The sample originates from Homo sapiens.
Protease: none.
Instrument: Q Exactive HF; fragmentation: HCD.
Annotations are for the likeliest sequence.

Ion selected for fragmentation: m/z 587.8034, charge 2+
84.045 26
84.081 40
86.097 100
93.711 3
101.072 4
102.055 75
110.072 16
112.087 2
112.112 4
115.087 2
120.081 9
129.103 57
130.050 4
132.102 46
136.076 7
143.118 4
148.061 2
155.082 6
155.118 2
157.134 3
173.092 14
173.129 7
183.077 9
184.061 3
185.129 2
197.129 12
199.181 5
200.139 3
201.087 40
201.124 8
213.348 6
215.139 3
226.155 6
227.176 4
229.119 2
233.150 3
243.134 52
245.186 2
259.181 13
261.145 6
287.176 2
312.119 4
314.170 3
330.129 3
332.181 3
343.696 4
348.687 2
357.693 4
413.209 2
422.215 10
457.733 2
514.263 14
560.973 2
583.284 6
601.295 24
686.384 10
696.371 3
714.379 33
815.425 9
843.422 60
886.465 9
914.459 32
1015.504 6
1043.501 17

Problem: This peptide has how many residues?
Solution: The peptide has 10 residues.

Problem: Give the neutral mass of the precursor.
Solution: M = (m/z − 1.00728) × 2 = 1173.592 Da.

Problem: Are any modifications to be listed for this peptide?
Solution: The answer is no.

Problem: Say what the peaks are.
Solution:
- y1+ +L, 132.102
- y2+ +E, 261.145
- y3+ +A, 332.181
- b4+, 514.263
- b5+ +S, 601.295
- b6+ +I, 714.379
- b6++, 357.693
- b7+ +E, 843.422
- b7++, 422.215
- b8+ +A, 914.459
- b8++, 457.733
- b9+ +E, 1043.501
- y2-H2O+, 243.134
- y3-H2O+, 314.170
- b5-H2O+, 583.284
- b6-H2O+, 696.371
- b6-H2O++, 348.687
- b7-H2O++, 413.209
- a6+, 686.384
- a7+, 815.425
- a8+, 886.465
- a9+, 1015.504
- internal EA-CO, 173.092
- internal SI-CO, 173.129
- internal EA-H2O, 183.077
- internal EA, 201.087
- internal SI, 201.124
- internal LD, 229.119
- internal EAE-H2O, 312.119
- internal EAE, 330.129
- imm. E-H2O, 84.045
- imm. L/I, 86.097
- imm. E, 102.055
- imm. R-NH3, 112.087

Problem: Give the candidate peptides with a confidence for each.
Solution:
- RELDSIEAEL	99%

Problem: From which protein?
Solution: HAUS augmin-like complex subunit 1 (HAUS1, Q96CS2), residues 260 to 269.

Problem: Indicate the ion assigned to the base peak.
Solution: For m/z 86.097, the assignment is imm. L/I: the immonium ion of leucine or isoleucine.

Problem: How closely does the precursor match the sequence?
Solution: Calc. m/z 587.8011, error +3.8 ppm.

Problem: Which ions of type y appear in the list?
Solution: y1, y2 and y3.